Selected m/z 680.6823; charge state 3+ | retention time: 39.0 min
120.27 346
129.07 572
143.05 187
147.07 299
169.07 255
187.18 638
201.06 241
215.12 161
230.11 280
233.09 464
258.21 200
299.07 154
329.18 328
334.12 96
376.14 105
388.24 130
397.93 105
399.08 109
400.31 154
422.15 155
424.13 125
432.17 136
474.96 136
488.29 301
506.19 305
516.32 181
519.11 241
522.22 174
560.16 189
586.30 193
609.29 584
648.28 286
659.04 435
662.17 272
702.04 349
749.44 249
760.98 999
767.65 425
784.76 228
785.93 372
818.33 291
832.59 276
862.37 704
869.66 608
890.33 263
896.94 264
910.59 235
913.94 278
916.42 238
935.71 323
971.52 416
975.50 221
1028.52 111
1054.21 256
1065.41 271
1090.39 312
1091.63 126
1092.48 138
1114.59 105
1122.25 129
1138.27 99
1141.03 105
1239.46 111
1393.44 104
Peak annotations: y7 862.37, b15++ 869.66, y1-H2O 129.07, y13++ 767.65, y9 1090.39, b4 506.19, y8++ 488.29, y1 147.07, y5 648.28, y14++ 832.59, b9 1065.41, y15++ 896.94, y4 519.11, y8 975.50, b5-NH3 586.30, y3 432.17
Top hit: FTKEPAFEDITLESERK
Match confidence: 99%
Matched intensity: 32% | Bond coverage: 11 of 16 | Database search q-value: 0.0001 | Measured neutral mass: 2039.025 Da | Order taken from the database: F1-T2, P5-E8, T11-L12

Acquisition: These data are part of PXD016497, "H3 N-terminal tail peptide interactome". Material from Xenopus laevis was analysed. Conditions of this sample: material: egg extract; extract: biotinylated H3.3 N-terminal tail peptide pull-down, streptavidin beads. Digestion of the proteins employed trypsin. Fragment spectra were generated by HCD and measured on Orbitrap Fusion. Low-resolution MS/MS; allow 0.5 m/z on fragment masses.